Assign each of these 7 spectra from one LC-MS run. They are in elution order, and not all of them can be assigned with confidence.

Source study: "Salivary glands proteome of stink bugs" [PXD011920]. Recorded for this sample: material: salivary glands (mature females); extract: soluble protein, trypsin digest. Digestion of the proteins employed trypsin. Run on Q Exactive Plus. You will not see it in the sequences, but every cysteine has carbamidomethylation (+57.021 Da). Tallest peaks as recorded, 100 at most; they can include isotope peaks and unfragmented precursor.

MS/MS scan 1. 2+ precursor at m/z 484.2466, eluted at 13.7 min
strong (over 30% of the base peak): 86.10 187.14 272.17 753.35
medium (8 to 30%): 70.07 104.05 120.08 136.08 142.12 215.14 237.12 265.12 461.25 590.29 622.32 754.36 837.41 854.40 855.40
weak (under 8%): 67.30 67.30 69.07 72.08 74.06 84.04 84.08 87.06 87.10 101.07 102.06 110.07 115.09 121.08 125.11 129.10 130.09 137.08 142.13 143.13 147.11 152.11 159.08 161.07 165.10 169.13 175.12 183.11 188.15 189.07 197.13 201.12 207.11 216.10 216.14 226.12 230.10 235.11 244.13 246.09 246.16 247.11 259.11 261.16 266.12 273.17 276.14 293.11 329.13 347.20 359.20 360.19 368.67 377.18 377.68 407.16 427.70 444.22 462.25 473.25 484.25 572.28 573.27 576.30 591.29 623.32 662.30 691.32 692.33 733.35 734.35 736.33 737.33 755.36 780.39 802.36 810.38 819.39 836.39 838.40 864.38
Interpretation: none found

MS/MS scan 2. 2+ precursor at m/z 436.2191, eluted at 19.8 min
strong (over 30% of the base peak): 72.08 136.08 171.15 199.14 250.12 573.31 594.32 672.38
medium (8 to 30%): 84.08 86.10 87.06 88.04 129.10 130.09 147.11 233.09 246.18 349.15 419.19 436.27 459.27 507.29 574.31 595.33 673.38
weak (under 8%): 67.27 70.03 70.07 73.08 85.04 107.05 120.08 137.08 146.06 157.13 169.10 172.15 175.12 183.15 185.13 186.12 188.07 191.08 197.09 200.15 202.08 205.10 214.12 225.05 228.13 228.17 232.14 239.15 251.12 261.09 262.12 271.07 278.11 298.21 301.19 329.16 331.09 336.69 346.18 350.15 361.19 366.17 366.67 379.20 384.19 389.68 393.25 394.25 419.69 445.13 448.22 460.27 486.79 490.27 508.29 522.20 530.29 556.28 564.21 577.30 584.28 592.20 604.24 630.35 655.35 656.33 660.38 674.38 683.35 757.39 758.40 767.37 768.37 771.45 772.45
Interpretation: NYSNFVK - 0.95
Annotated peaks: y1 147.11, y2 246.18, y3 393.25, y4 507.29, y5 594.32, y6 757.39, y6^2 379.20, b2 278.11, y1-H2O 129.10, y1-NH3 130.09, y2-H2O 228.17, y4-NH3 490.27, y5-NH3 577.30, b2-NH3 261.09, a1 87.06, a2 250.12, internal SNF 349.15, internal NFV 361.19, internal SNFV 448.22, immonium V 72.08, immonium K-NH3 84.08, immonium F 120.08, immonium Y 136.08, immonium V iso1 73.08, immonium Y iso1 137.08, a2 iso1 251.12, internal SNF iso1 350.15, y3 iso1 394.25, y4 iso1 508.29, y5 iso1 595.33, y6 iso1 758.40

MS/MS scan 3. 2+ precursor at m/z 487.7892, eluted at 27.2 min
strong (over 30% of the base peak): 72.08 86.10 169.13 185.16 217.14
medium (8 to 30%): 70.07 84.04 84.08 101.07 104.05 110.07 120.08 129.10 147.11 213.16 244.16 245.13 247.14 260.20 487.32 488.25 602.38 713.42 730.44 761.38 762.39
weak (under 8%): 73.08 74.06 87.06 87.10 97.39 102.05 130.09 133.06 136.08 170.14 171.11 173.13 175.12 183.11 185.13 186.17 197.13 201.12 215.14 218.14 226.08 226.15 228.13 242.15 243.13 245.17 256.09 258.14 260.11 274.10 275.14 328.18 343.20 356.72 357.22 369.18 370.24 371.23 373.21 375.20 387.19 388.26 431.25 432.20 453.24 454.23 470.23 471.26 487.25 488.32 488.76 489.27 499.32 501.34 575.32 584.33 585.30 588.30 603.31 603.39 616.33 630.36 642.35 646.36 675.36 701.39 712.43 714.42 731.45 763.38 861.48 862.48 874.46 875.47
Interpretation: LMQTLQIK - 0.99
Annotated peaks: y1 147.11, y2 260.20, y3 388.26, y4 501.34, y5 602.38, y6 730.44, y7 861.48, y7^2 431.25, b2 245.13, y1-H2O 129.10, y1-NH3 130.09, y3-H2O 370.24, y3-NH3 371.23, y6-H2O 712.43, y6-NH3 713.42, y6-H2O^2 356.72, a2 217.14, internal QTL 343.20, internal QTLQ 471.26, immonium T 74.06, immonium Q-NH3 84.04, immonium K-NH3 84.08, immonium L/I 86.10, immonium Q 101.07, immonium M 104.05, immonium L/I iso1 87.10, a2 iso1 218.14, y6-H2O^2 iso1 357.22, y5 iso1 603.39, y6-NH3 iso1 714.42, y6 iso1 731.45, y7 iso1 862.48

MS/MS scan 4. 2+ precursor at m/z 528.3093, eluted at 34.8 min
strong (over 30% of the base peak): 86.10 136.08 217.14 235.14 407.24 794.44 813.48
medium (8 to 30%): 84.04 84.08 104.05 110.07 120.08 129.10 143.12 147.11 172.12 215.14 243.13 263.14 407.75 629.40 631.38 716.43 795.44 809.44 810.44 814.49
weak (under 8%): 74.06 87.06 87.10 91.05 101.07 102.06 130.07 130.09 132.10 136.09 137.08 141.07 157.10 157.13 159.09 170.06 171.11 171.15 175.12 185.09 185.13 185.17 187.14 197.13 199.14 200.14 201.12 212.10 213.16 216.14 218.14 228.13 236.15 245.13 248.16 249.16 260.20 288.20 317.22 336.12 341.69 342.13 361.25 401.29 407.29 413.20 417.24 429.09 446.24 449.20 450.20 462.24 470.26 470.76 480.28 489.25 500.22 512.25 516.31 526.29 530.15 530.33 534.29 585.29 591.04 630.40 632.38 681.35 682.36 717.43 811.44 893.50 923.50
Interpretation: IEPSIDIIR - 0.95
Annotated peaks: y1 175.12, y2 288.20, y3 401.29, y4 516.31, y5 629.40, y6 716.43, y7 813.48, y7^2 407.24, b2 243.13, a2 215.14, internal PSID 413.20, internal PSIDI 526.29, immonium E-H2O 84.04, immonium L/I 86.10, immonium E 102.06, immonium L/I iso1 87.10, a2 iso1 216.14, y7^2 iso1 407.75, y5 iso1 630.40, y6 iso1 717.43, y7 iso1 814.49
Apparently also in the isolation window: YVYTIELR, 2+, precursor 528.79. Ions: b2 263.14, y3 417.24, y4 530.33, y5 631.38, y6 794.44

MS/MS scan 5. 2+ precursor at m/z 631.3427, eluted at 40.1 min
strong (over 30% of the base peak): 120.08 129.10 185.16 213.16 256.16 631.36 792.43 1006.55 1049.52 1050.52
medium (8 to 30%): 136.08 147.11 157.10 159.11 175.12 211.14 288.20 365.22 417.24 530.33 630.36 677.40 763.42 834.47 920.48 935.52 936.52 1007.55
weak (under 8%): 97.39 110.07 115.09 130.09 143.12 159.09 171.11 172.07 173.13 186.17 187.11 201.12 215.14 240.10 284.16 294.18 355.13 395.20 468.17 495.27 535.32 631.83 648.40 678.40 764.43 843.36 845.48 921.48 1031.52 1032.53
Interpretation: VIEQDFLEIR - 0.99
Annotated peaks: y1 175.12, y2 288.20, y3 417.24, y4 530.33, y5 677.40, y6 792.43, y7 920.48, y8 1049.52, b2 213.16, y8-H2O 1031.52, a2 185.16, immonium F 120.08, a2 iso1 186.17, y5 iso1 678.40, y7 iso1 921.48, y8-H2O iso1 1032.53, y8 iso1 1050.52
Apparently also in the isolation window: GVVATADLAVAFK, 2+, precursor 631.36. Ions: y1 147.11, b2 157.10, b3 256.16, y2 294.18, y3 365.22, y5 535.32, y8 834.47, y9 935.52, y10 1006.55

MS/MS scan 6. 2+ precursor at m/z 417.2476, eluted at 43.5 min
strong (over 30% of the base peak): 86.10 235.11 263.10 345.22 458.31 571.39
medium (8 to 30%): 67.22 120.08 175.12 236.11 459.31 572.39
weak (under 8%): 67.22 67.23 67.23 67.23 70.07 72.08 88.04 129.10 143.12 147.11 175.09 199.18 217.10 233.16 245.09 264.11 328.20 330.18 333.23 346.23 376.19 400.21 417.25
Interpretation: DFLLGLR - 0.55 or another sequence or form - 0.45
Annotated peaks: y1 175.12, y3 345.22, y4 458.31, y5 571.39, b2 263.10, b3 376.19, y3-NH3 328.20, b2-H2O 245.09, a1 88.04, a2 235.11, precursor^2 417.25, immonium L/I 86.10, immonium F 120.08, a2 iso1 236.11, b2 iso1 264.11, y3 iso1 346.23, y4 iso1 459.31, y5 iso1 572.39

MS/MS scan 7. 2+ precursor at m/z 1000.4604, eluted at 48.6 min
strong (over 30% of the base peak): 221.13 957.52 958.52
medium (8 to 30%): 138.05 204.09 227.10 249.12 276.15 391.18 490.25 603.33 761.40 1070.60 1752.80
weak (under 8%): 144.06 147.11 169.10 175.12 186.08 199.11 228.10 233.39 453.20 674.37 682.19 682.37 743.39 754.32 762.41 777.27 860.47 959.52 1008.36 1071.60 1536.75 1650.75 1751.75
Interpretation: no confident match